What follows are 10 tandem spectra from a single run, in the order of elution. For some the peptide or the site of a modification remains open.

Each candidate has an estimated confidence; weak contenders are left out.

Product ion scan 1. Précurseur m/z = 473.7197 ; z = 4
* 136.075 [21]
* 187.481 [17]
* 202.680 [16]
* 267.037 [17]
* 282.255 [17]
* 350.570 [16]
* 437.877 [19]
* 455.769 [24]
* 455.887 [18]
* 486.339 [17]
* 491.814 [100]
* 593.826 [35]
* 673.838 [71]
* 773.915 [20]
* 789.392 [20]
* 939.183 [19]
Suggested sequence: GPC(+57.02)SGSC(+57.02)GQGRTIRHVY
Estimated probability: 0.60
Alternatives: something unlisted, 0.40
Assignments: 136.075 = imm. Y; 593.826 = y10^2; 673.838 = y11^2; 789.392 = y14^2

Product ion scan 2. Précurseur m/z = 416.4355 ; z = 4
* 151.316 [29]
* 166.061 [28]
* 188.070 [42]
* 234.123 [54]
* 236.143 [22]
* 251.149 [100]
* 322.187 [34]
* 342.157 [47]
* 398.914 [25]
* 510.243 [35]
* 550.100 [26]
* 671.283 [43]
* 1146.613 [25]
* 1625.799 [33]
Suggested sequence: AIHPC(+57.02)GDKNC(+57.02)PAHW
Estimated probability: 0.60
Alternatives: something unlisted, 0.40
Assignments: 322.187 = b3; 342.157 = y2; 510.243 = y4; 671.283 = y11^2

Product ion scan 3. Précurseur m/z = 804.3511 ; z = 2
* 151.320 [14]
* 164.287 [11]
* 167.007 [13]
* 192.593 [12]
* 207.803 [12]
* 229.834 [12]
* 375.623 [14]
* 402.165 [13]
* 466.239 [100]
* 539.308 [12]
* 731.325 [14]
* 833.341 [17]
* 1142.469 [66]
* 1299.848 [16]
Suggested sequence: C(+57.02)RVQEC(+57.02)PPDGRSF
Estimated probability: 0.60
Alternatives: something unlisted, 0.40
Assignments: 466.239 = y4; 833.341 = b6; 1142.469 = b9

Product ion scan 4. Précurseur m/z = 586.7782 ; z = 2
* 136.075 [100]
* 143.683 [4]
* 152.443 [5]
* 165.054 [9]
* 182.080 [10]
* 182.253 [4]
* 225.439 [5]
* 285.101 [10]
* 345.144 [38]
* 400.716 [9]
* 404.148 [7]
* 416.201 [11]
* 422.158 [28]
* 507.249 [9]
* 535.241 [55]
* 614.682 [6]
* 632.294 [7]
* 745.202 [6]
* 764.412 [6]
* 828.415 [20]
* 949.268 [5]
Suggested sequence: M(+15.99)HHLPPVYY
Estimated probability: 0.90
Alternatives: MH(+15.99)HLPPVYY, 0.10
Same sequence; the site is what is uncertain.
Monoisotopic mass: 1171.5485 Da
Protein: ADAMTS-like protein 2 (Adamtsl2, Q7TSK7)
Specificity: one end was not made by the enzyme
Assignments, taking the likeliest candidate: 136.075 = imm. Y; 182.080 = y1; 285.101 = b2; 345.144 = y2; 404.148 = b3-H2O; 422.158 = b3; 507.249 = a4; 535.241 = b4; 632.294 = b5; 764.412 = b7-CH4SO; 828.415 = b7

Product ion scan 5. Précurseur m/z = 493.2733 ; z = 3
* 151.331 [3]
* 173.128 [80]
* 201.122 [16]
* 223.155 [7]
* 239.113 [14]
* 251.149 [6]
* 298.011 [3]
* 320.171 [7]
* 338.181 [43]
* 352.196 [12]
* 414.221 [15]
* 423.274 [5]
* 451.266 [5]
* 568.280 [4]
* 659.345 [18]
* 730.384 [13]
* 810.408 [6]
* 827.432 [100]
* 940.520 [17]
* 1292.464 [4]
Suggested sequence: SLVTHIPAGARDIQ
Estimated probability: 0.90
Monoisotopic mass: 1476.8049 Da
Protein: ADAMTS-like protein 2 (Adamtsl2, Q7TSK7)
Specificity: one end was not made by the enzyme
Assignments: 173.128 = a2; 201.122 = b2; 223.155 = int. HI-CO; 239.113 = int. TH; 251.149 = int. HI; 320.171 = int. VTH-H2O; 338.181 = int. VTH; 352.196 = int. THI; 414.221 = y8^2; 451.266 = int. LVTH; 568.280 = int. PAGARD; 659.345 = y6; 730.384 = y7; 810.408 = y8-NH3; 827.432 = y8; 940.520 = y9

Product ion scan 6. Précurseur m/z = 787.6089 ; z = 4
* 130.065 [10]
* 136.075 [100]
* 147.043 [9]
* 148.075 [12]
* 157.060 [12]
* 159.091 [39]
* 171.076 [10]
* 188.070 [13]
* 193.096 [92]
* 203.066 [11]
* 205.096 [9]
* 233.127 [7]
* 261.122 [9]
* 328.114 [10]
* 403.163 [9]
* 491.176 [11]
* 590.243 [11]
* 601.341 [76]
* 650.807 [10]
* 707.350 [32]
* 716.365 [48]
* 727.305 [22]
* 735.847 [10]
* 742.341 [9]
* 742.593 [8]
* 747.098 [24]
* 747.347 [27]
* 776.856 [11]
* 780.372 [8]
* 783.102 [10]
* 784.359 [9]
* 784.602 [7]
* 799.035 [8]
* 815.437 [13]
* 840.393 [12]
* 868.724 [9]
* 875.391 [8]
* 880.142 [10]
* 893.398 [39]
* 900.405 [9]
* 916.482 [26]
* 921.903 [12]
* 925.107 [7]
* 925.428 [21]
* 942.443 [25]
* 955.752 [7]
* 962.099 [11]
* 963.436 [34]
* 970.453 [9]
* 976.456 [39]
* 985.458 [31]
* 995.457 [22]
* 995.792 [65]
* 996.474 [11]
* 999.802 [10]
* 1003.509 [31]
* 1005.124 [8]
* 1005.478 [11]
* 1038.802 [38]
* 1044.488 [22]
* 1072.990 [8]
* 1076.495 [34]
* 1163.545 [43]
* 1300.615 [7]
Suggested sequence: YPDDYVH(+57.02)ISSKPC(+57.02)DLHC(+57.02)STVDGQRQL
Estimated probability: 0.45
Alternatives: YPDDYVHISSK(+57.02)PC(+57.02)DLHC(+57.02)STVDGQRQL, 0.20; something unlisted, 0.35
Same sequence; the site is what is uncertain.
Assignments, taking the likeliest candidate: 136.075 = imm. Y; 233.127 = a2; 261.122 = b2; 328.114 = int. PDD; 491.176 = b4; 590.243 = int. PDDYV; 601.341 = y5; 650.807 = y11^2; 707.350 = y12^2; 716.365 = y6; 783.102 = p-H2O^4; 799.035 = y20^3; 815.437 = y7; 868.724 = b22^3; 893.398 = y15^2; 916.482 = y8; 963.436 = b24^3; 995.457 = y25^3; 995.792 = y25^3 13C; 1003.509 = y9; 1044.488 = y18^2; 1163.545 = y10; 1300.615 = y11

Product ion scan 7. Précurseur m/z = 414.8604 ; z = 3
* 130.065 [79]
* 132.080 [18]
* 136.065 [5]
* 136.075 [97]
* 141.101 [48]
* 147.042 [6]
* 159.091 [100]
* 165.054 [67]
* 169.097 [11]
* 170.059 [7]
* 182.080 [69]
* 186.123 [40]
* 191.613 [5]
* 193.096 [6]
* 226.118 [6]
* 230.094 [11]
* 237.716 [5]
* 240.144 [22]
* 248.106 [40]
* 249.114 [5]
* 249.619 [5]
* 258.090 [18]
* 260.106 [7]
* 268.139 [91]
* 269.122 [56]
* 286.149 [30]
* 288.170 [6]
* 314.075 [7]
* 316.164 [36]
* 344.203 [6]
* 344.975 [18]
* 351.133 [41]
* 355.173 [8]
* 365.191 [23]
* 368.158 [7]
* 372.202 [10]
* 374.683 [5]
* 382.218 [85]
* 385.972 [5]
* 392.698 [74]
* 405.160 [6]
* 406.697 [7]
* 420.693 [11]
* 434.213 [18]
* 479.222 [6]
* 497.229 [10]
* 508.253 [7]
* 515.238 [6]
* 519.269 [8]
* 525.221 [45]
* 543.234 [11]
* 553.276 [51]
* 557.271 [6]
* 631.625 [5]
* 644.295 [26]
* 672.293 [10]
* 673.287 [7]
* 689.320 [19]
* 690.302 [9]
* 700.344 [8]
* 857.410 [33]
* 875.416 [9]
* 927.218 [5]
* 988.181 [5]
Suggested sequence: ERPC(+57.02)FK(+57.02)WY
Estimated probability: 0.90
Monoisotopic mass: 1241.5652 Da
Protein: ADAMTS-like protein 2 (Adamtsl2, Q7TSK7)
Assignments: 136.075 = imm. Y; 159.091 = imm. W; 182.080 = y1; 230.094 = int. PC(+57.02)-CO; 258.090 = int. PC(+57.02); 268.139 = b2-H2O; 269.122 = b2-NH3; 286.149 = b2; 365.191 = b3-H2O; 368.158 = y2; 372.202 = int. K(+57.02)W; 405.160 = int. PC(+57.02)F; 479.222 = y6^2; 515.238 = a4; 519.269 = int. FK(+57.02)W; 525.221 = b4-H2O; 543.234 = b4; 553.276 = y3; 557.271 = y7^2; 672.293 = b5-H2O; 690.302 = b5; 700.344 = y4; 857.410 = b6-H2O; 875.416 = b6

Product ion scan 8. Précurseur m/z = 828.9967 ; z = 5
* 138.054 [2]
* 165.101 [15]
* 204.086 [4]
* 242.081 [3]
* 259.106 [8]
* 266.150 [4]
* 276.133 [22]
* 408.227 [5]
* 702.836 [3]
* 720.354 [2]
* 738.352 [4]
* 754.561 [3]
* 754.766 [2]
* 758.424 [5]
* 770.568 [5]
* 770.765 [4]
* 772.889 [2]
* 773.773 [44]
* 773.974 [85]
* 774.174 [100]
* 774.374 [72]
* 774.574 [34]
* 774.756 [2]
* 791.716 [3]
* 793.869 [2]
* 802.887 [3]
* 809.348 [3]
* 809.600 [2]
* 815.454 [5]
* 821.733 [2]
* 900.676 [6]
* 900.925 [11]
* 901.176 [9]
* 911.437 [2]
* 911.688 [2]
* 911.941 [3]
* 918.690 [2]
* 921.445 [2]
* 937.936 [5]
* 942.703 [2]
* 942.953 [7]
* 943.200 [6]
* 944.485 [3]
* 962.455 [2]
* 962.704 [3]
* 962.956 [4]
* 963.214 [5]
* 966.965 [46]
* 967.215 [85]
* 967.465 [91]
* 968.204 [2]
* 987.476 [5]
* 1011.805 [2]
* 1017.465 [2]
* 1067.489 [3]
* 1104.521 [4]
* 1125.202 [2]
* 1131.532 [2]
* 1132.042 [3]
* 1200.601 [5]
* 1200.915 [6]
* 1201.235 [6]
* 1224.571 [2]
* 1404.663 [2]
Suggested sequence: FQPPAPEVELGPSRGQESNEVC(+57.02)KQASGGVC(+57.02)EGPPRGKGF isolated at M+1
Estimated probability: 0.90
Monoisotopic mass: 4138.9589 Da
Protein: ADAMTS-like protein 2 (Adamtsl2, Q7TSK7)
Assignments: 259.106 = b2-NH3; 276.133 = b2; 408.227 = y4; 702.836 = y14^2; 738.352 = y15^2; 758.424 = y7; 772.889 = b15-H2O^2; 773.773 = y37^5; 773.974 = y37^5 13C; 774.174 = y37^5 13C2; 774.374 = y37^5 13C3; 793.869 = y16-NH3^2; 815.454 = y8; 937.936 = y18-NH3^2; 944.485 = y9; 987.476 = y19-NH3^2; 1104.521 = y10; 1125.202 = y32^3; 1404.663 = y14

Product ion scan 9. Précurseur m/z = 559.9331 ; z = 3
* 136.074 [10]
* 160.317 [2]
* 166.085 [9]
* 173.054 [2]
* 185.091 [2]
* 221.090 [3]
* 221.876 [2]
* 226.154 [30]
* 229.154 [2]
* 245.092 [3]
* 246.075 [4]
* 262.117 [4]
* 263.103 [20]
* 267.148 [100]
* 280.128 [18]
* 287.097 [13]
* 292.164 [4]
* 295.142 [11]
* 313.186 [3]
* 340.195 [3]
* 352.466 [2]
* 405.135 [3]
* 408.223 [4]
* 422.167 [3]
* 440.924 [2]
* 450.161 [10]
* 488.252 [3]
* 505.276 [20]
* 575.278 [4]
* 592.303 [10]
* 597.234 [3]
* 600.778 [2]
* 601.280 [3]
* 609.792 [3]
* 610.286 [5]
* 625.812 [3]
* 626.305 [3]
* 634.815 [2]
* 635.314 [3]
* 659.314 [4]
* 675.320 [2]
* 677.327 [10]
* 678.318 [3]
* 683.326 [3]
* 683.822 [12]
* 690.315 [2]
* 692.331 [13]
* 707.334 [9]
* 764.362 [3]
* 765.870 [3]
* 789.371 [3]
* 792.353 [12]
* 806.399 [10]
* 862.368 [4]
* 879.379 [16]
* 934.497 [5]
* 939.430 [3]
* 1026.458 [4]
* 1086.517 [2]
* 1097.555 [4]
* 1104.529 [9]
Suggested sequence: FFN(+0.98)GNYKVDSPKNF
Estimated probability: 0.95
Monoisotopic mass: 1676.7835 Da
Protein: ADAMTS-like protein 2 (Adamtsl2, Q7TSK7)
Assignments: 136.074 = imm. Y; 166.085 = y1; 173.054 = int. N(+0.98)G; 185.091 = int. SP; 226.154 = int. PK; 262.117 = y2-H2O; 263.103 = y2-NH3; 267.148 = a2; 280.128 = y2; 287.097 = int. N(+0.98)GN; 292.164 = int. YK; 295.142 = b2; 313.186 = int. SPK; 340.195 = int. PKN; 408.223 = y3; 450.161 = b4-NH3; 488.252 = y4-NH3; 505.276 = y4; 575.278 = y5-NH3; 592.303 = y5; 625.812 = y11-H2O^2; 626.305 = y11-NH3^2; 634.815 = y11^2; 635.314 = y11^2 13C; 683.326 = y12-H2O^2; 683.822 = y12-NH3^2; 690.315 = y6-NH3; 692.331 = y12^2; 707.334 = y6; 765.870 = y13^2; 789.371 = y7-NH3; 806.399 = y7; 934.497 = y8; 1097.555 = y9

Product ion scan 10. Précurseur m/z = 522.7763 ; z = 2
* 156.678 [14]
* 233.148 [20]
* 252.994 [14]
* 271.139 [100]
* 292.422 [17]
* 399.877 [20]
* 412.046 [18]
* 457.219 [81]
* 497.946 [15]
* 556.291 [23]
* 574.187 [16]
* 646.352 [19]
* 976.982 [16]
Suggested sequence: (+57.02)-VNWVQQTL
Estimated probability: 0.75
Alternatives: something unlisted, 0.25
Assignments: 233.148 = y2; 271.139 = b2; 457.219 = b3; 556.291 = b4

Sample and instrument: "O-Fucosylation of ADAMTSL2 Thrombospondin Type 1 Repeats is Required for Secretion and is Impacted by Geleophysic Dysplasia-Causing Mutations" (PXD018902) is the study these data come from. organism=Mus musculus. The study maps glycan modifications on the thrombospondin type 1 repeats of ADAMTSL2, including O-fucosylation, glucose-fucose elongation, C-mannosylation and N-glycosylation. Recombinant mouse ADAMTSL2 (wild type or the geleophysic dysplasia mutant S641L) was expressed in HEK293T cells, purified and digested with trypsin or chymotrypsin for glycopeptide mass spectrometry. Experimental condition: strain: HEK293T (expression host); material: purified recombinant ADAMTSL2-Myc-6xHis protein. The proteins underwent chymotrypsin digestion. For these measurements the instrument was Q Exactive and fragmentation was done by HCD.